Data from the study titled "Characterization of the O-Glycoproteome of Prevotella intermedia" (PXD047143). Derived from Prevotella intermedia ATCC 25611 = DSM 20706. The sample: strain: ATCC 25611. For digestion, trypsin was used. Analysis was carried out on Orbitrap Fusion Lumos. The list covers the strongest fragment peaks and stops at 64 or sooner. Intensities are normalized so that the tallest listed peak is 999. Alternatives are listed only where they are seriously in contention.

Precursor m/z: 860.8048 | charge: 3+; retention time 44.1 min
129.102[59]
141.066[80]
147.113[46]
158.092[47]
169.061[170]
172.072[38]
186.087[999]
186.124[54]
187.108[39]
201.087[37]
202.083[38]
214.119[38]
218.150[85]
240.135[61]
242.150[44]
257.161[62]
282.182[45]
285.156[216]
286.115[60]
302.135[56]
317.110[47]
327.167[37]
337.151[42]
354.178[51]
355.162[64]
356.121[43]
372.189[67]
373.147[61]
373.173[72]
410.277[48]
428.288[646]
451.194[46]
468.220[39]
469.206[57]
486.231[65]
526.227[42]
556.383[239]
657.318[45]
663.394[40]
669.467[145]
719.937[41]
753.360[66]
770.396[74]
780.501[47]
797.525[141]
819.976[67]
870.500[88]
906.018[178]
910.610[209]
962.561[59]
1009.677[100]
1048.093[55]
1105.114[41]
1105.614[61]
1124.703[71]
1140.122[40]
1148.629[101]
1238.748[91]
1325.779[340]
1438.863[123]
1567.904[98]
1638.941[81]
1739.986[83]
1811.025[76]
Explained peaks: 147.113 y(1), 218.150 y(2), 428.288 y(4), 556.383 y(5), 669.467 y(6), 797.525 y(7), 910.610 y(8), 1009.677 y(9), 1124.703 y(10), 1238.748 y(11), 1325.779 y(12), 663.394 y(12)++, 1438.863 y(13), 719.937 y(13)++, 1567.904 y(14), 1638.941 y(15), 819.976 y(15)++, 1739.986 y(16), 870.500 y(16)++, 1811.025 y(17), 906.018 y(17)++, 962.561 y(18)++, 1048.093 y(20)++, 1105.114 y(21)++, 1148.629 y(22)++, 186.087 b(2), 285.156 b(3), 372.189 b(4), 486.231 b(5), 129.102 y(1)-H2O, 410.277 y(4)-H2O, 780.501 y(7)-NH3, 1140.122 y(22)-NH3++, 169.061 b(2)-NH3, 354.178 b(4)-H2O, 355.162 b(4)-NH3, 468.220 b(5)-H2O, 469.206 b(5)-NH3, 526.227 b(6)-NH3, 753.360 b(8)-NH3, 158.092 a(2), 257.161 a(3), 172.072 internal NG, 186.124 internal NV-CO, 187.108 internal VS, 201.087 internal AE, 202.083 internal SN, 214.119 internal NV, 242.150 internal LQ, 282.182 internal PLA, 286.115 internal NGN, 302.135 internal TAE, 317.110 internal SND, 373.147 internal SNGN, 373.173 internal ATAE, 1105.614 y(21)++ 13C
Leading candidate: ANVSNGNIATAEISNDVLQLKPLAK
Est. probability: 99%
PTMs: none | Precursor mass error: +0.3 ppm | Share of listed intensity explained: 93% | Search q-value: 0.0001 | Measured neutral mass: 2579.393 Da | Order not fixed by the main ion series: A1-N2, G6-N7, P22-L23